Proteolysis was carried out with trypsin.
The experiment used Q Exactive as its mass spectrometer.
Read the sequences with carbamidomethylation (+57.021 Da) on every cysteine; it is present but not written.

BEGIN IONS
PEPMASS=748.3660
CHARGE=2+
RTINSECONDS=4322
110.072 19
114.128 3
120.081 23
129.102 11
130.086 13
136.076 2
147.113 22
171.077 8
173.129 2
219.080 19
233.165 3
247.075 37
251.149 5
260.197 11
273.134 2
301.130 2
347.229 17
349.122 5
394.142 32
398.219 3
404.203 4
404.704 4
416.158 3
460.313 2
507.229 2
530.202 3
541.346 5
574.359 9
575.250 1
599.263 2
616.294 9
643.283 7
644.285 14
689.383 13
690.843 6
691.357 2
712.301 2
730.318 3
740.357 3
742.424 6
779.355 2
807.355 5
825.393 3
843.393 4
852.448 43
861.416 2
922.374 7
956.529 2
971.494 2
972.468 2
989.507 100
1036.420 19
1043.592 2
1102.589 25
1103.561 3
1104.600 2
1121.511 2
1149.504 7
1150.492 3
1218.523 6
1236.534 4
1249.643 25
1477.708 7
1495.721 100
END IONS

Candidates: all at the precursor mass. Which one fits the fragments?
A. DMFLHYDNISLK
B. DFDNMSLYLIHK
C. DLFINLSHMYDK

Choice A (DMFLHYDNISLK). The b and y ions that match come to 19 for A, 2 for B and 2 for C.

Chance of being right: 99%
Marked peaks:
  989.507 y8
  1495.721 precursor
  852.448 y7
  247.075 b2
  394.142 b3
  1102.589 y9
  120.081 F immonium
  147.113 y1
  110.072 H immonium
  219.080 a2
  1036.420 b8
  347.229 y3
  644.285 b5
  689.383 y6
  130.086 y1-NH3
  129.102 y1-H2O
  260.197 y2
  574.359 y5
  616.294 a5
  1149.504 b9
  922.374 b7
  1218.523 b10-H2O
  807.355 b6
  251.149 LH internal
  1236.534 b10
  530.202 HYDN internal
  416.158 HYD internal
  398.219 FLH internal
  136.076 Y immonium
  301.130 HY internal
  507.229 b4
  1121.511 a9
  779.355 a6
  460.313 y4
  273.134 HY-CO internal
  971.494 y8-H2O
  575.250 b9(2+)